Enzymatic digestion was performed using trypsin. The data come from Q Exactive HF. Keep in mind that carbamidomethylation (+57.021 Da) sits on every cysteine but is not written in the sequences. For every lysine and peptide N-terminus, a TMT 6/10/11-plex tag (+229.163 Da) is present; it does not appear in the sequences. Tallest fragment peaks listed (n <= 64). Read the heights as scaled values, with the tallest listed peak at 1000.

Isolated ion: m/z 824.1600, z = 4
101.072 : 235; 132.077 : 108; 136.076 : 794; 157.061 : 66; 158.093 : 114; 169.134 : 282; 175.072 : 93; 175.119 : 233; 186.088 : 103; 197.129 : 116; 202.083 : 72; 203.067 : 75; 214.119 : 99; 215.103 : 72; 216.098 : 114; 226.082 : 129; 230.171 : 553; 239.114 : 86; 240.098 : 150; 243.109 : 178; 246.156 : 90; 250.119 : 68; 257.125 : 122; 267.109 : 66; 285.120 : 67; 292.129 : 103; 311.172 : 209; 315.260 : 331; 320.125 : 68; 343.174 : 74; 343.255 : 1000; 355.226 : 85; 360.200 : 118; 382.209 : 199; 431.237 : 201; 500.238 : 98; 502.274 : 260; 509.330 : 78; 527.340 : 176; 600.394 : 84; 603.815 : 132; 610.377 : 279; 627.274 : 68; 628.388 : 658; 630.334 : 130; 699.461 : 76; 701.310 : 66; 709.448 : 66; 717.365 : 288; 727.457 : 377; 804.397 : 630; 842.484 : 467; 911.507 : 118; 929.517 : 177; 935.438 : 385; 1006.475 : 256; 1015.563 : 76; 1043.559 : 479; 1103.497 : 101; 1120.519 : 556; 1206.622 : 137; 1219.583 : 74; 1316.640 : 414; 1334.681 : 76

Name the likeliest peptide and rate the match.
  IPSTVDSNYQQSSVNQPVNAMSSQAANAR, 99%

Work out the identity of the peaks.
b1 (343.255) | Y immonium (136.076) | b4 (628.388) | y8 (804.397) | y11 (1120.519) | whole tag (230.171) | b8 (1043.559) | b6 (842.484) | y13 (1316.640) | y9 (935.438) | b5 (727.457) | a1 (315.260) | y7 (717.365) | internal-PV-CO (169.134) | b4-H2O (610.377) | y5 (502.274) | y10 (1006.475) | Q immonium (101.072) | y1 (175.119) | internal-PVN (311.172) | y4 (431.237) | internal-PVNA (382.209) | internal-NQ (243.109) | b7 (929.517) | b3 (527.340) | b9 (1206.622) | y6 (630.334) | internal-QQ (257.125) | y3 (360.200) | b7-H2O (911.507) | internal-PV (197.129) | y1-NH3 (158.093) | internal-QS (216.098) | internal-NA (186.088) | internal-YQ (292.129) | y11-NH3 (1103.497) | internal-VN (214.119) | internal-PSTVD (500.238) | internal-SS (175.072) | y2 (246.156) | a4 (600.394) | b3-H2O (509.330) | a5 (699.461) | a8 (1015.563) | b10 (1334.681) | internal-DS (203.067) | y3-NH3 (343.174) | y12 (1219.583) | internal-VD (215.103) | internal-SN (202.083) | b5-H2O (709.448) | internal-SS-H2O (157.061)

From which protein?
Myotilin (Myot, Q9JIF9), residues 111 to 139.

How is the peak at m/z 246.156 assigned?
m/z 246.156 = y2; the last 2 residues (AR), charge 1+.

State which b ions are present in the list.
b1, b3, b4, b5, b6, b7, b8, b9 and b10.